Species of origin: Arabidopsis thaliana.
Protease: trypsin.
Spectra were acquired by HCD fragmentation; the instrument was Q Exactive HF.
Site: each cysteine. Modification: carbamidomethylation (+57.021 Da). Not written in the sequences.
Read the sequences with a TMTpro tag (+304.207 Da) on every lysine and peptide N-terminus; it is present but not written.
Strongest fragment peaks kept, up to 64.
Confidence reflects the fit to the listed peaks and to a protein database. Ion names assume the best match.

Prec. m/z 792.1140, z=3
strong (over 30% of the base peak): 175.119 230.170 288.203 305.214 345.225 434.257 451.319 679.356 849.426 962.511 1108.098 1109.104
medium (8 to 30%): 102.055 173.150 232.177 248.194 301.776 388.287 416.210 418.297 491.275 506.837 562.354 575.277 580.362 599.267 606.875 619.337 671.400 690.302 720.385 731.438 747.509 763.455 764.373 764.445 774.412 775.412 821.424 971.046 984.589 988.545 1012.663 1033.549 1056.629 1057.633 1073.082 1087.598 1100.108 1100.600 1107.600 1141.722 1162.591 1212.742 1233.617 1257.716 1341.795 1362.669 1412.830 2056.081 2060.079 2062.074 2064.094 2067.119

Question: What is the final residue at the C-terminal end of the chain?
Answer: Lysine, K.

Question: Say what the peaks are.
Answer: 451.319 y1+, 580.362 y2+, 1012.663 y3+, 506.837 y3++, 1212.742 y5+, 606.875 y5++, 1341.795 y6+, 671.400 y6++, 1412.830 y7+, 763.455 y8++, 971.046 y12++, 434.257 b1+, 491.275 b2+, 619.337 b3+, 720.385 b4+, 849.426 b5+, 962.511 b6+, 1033.549 b7+, 1162.591 b8+, 1233.617 b9+, 1362.669 b10+, 562.354 y2-H2O+, 102.055 imm(E), 305.214 whole tag

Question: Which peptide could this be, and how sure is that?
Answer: EGQTEIAEAEKEK [99%]

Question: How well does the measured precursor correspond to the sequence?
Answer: The computed m/z is 792.1142; the error is therefore -0.3 ppm.

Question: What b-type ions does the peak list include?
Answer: b1, b2, b3, b4, b5, b6, b7, b8, b9 and b10.